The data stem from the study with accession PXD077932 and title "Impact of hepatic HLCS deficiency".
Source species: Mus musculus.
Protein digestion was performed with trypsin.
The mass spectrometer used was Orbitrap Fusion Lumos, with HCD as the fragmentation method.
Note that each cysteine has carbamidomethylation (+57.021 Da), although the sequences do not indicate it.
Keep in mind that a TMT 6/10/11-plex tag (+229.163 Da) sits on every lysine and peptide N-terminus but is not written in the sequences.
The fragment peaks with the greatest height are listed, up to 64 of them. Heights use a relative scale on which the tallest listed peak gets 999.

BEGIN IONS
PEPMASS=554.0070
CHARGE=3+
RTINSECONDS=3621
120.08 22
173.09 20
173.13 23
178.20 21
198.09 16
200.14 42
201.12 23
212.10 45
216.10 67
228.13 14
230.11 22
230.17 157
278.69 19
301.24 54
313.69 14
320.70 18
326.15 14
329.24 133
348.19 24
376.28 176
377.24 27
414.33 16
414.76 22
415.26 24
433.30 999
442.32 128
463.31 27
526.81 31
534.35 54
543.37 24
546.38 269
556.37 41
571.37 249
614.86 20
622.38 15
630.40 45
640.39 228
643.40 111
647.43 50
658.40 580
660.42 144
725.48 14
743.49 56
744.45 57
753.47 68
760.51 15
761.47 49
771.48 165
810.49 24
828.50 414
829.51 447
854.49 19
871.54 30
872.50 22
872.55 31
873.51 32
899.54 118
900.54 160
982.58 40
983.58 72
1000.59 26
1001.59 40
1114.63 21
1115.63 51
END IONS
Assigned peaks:
- y_1, 376.28
- y_2, 433.30
- y_3, 546.38
- y_4, 660.42
- y_5, 761.47
- b_1, 329.24
- b_2, 442.32
- b_3, 571.37
- b_4, 658.40
- b_5, 771.48
- b_6, 828.50
- b_7, 899.54
- b_8, 1000.59
- b_9, 1114.63
- y_4-NH3, 643.40
- y_5-NH3, 744.45
- y_7-NH3, 872.50
- b_4-H2O, 640.39
- b_5-H2O, 753.47
- b_6-H2O, 810.49
- b_8-H2O, 982.58
- a_1, 301.24
- a_2, 414.33
- a_3, 543.37
- a_4, 630.40
- a_5, 743.49
- a_7, 871.54
- int. AT, 173.09
- int. SL-CO, 173.13
- int. TN-H2O, 198.09
- int. NL-CO, 200.14
- int. SL, 201.12
- int. GAT-H2O, 212.10
- int. TN, 216.10
- int. NL, 228.13
- int. GAT, 230.11
- whole tag, 230.17
- a_7 iso1, 872.55
What it could be:
- VIESLGATNLGK	99%
PTMs: only the fixed ones; Formula: C68[13C]8H132N16[15N]2O22; Backbone bonds with an ion: 11 of 11; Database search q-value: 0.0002; Organism: Mus musculus; Precursor neutral mass: 1658.999 Da; Order not fixed by the main ion series: none